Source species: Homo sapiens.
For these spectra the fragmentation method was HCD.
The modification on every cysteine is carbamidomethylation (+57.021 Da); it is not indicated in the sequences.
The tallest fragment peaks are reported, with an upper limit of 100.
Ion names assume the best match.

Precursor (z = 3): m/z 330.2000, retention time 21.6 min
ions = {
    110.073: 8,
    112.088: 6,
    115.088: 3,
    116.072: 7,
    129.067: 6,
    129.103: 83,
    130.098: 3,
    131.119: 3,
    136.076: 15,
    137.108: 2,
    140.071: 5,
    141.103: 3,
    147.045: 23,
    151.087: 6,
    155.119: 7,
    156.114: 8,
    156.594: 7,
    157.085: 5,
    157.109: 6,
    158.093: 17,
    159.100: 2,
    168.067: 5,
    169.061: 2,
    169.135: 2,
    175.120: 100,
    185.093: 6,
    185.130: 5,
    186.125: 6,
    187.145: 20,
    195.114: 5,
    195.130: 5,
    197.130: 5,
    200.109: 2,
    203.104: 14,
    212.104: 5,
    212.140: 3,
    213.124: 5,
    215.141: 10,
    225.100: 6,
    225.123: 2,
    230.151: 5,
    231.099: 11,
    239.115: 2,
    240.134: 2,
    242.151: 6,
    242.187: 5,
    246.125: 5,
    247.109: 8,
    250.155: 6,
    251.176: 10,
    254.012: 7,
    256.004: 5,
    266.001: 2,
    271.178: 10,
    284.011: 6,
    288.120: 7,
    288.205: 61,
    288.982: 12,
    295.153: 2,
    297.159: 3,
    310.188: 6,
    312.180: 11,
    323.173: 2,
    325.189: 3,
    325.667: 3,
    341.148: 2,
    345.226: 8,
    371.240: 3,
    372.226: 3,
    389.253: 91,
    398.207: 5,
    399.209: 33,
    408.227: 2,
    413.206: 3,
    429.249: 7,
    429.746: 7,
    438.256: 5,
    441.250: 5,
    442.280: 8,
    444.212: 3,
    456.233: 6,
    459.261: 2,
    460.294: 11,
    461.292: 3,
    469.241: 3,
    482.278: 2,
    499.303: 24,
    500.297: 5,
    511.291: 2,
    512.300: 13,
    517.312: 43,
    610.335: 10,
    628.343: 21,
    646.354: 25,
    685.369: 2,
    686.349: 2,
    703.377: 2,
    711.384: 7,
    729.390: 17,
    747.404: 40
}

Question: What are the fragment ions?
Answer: 175.120: y1, 288.205: y2, 389.253: y3, 195.130: y3++, 460.294: y4, 517.312: y5, 646.354: y6, 747.404: y7, 438.256: y8++, 242.187: b2, 157.109: y1-H2O, 158.093: y1-NH3, 271.178: y2-NH3, 371.240: y3-H2O, 372.226: y3-NH3, 186.125: y3-H2O++, 442.280: y4-H2O, 499.303: y5-H2O, 250.155: y5-H2O++, 628.343: y6-H2O, 729.390: y7-H2O, 429.249: y8-H2O++, 511.291: b5-H2O, 129.067: int GA, 187.145: int TL-CO, 197.130: int TL-H2O, 203.104: int TE-CO, 212.140: int KT-H2O, 215.141: int TL, 230.151: int KT, 231.099: int TE, 288.120: int TEG, 112.088: Imm-R-NH3, 429.746: y8-H2O++ iso1

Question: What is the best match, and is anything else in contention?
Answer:
* IKTEGATLR (99%)

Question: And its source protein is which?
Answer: Endoribonuclease LACTB2 (LACTB2, Q53H82), residues 130 to 138.